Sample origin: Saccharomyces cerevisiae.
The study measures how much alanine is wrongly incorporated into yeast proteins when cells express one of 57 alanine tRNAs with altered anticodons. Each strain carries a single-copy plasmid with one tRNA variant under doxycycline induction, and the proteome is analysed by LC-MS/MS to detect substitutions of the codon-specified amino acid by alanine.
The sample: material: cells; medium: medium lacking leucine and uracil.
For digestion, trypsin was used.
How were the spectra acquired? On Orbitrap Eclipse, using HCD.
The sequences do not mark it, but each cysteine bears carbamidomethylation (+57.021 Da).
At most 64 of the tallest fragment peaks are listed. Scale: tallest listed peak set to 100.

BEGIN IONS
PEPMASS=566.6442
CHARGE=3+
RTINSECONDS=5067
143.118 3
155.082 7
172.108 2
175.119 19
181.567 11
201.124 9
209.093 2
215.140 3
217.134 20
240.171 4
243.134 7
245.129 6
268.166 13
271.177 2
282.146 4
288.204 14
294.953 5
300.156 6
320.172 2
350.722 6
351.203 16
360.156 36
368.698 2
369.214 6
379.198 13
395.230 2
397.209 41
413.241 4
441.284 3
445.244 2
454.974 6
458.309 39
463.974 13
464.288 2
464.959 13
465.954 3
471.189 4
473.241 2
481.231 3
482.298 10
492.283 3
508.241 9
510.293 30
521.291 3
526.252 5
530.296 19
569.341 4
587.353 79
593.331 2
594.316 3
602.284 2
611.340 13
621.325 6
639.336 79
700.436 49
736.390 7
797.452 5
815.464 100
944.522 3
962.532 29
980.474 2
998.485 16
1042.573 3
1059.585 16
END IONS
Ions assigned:
m/z 143.118: imm. K(ac)
m/z 155.082: b(2)+
m/z 175.119: y(1)+
m/z 215.140: int(LE-CO)
m/z 217.134: int(PF-CO)
m/z 240.171: a(3)+
m/z 243.134: int(LE)
m/z 245.129: int(PF)
m/z 268.166: b(3)+
m/z 271.177: y(2)-NH3+
m/z 282.146: int(EK(+42.01)-H2O)
m/z 288.204: y(2)+
m/z 300.156: int(EK(+42.01))
m/z 350.722: y(5)++
m/z 360.156: int(PFD)
m/z 369.214: a(4)+
m/z 379.198: b(4)-H2O+
m/z 395.230: int(LEK(+42.01)-H2O)
m/z 397.209: b(4)+
m/z 413.241: int(LEK(+42.01))
m/z 441.284: y(3)-NH3+
m/z 458.309: y(3)+
m/z 473.241: int(PFDL)
m/z 482.298: a(5)+
m/z 492.283: b(5)-H2O+
m/z 510.293: b(5)+
m/z 521.291: y(8)-H2O++
m/z 530.296: y(8)++
m/z 569.341: y(4)-H2O+
m/z 587.353: y(4)+
m/z 602.284: int(PFDLE)
m/z 611.340: a(6)+
m/z 621.325: b(6)-H2O+
m/z 639.336: b(6)+
m/z 700.436: y(5)+
m/z 736.390: b(7)+
m/z 797.452: y(6)-H2O+
m/z 815.464: y(6)+
m/z 944.522: y(7)-H2O+
m/z 962.532: y(7)+
m/z 980.474: b(9)-H2O+
m/z 998.485: b(9)+
m/z 1059.585: y(8)+
Leading candidate: PGLELEPFDLEK(+42.01)IR, secure
Elemental formula: C78H124N18O24
Theoretical neutral mass: 1696.9036 Da
Mass error: +4.2 ppm
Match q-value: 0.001
Order not shown by the fragments: P1-G2